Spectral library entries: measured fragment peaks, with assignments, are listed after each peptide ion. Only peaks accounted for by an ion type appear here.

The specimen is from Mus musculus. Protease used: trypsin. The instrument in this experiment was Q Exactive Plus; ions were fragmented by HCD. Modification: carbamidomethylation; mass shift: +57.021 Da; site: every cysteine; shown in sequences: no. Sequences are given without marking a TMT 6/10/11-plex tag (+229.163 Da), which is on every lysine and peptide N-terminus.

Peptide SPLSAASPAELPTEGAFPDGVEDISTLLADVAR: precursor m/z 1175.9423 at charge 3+
120.08;15 "immonium F"
141.10;7 "internal-PA-CO"
169.10;23 "internal-PA"
171.11;14 "internal-VA"
175.12;29 "y1"
181.10;24 "internal-PT-H2O"
185.09;8 "internal-SP"
199.11;24 "internal-PT"
213.09;17 "internal-PD"
230.17;13 "whole tag"
246.16;16 "y2"
256.13;7 "internal-ASP"
270.11;23 "internal-PDG"
288.12;9 "internal-TEG"
298.14;58 "internal-PAE"
310.14;25 "internal-PTE-H2O"
317.20;24 "b1"
328.15;17 "internal-PTE"
345.22;49 "y3"
369.18;11 "internal-PDGV"
385.17;34 "internal-SPAE"
411.22;11 "internal-PAEL"
413.24;11 "internal-LLAD"
456.21;22 "internal-PTEGA"
460.25;15 "y4"
498.22;8 "internal-PDGVE"
527.34;15 "b3"
531.29;20 "y5"
603.28;10 "internal-PTEGAF"
613.25;17 "internal-PDGVED"
614.37;22 "b4"
644.37;23 "y6"
685.41;34 "b5"
756.44;58 "b6"
815.48;10 "a7"
825.47;18 "b7-H2O"
843.47;100 "b7"
858.50;9 "y8"
945.53;30 "y9"
1011.56;15 "b9"
1058.62;22 "y10"
1112.62;8 "a10"
1140.61;59 "b10"
1173.65;12 "y11"
1253.69;62 "b11"
1302.69;18 "y12"
1458.77;19 "y14"
1670.86;39 "y16"
Confidence: 99%

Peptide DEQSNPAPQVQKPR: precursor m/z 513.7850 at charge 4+
101.07;2 "immonium Q"
141.10;10 "internal-PA-CO"
169.10;5 "internal-PA"
175.12;3 "y1"
184.07;2 "internal-SN-H2O"
198.12;3 "internal-PQ-CO"
202.08;2 "internal-SN"
226.12;16 "internal-PQ"
230.17;13 "whole tag"
255.14;2 "y2-NH3"
272.17;6 "y2"
325.19;4 "internal-PQV"
345.20;13 "b1"
361.23;5 "y7(3+)"
428.78;6 "y5(2+)"
446.24;4 "a2"
474.24;22 "b2"
484.30;4 "y6-NH3(2+)"
486.32;2 "internal-QK"
492.81;7 "y6(2+)"
532.82;3 "y7-NH3(2+)"
541.34;100 "y7(2+)"
574.30;4 "a3"
576.85;13 "y8(2+)"
585.27;1 "b3-NH3"
602.30;18 "b3"
625.38;27 "y9(2+)"
661.33;3 "a4"
671.32;11 "b4-H2O"
689.33;6 "b4"
740.46;3 "y4-NH3"
757.49;4 "y4"
775.38;5 "a5"
786.34;3 "b5-NH3"
803.37;22 "b5"
810.50;3 "internal-PQVQK"
856.55;6 "y5"
1081.67;6 "y7"
Confidence: 99%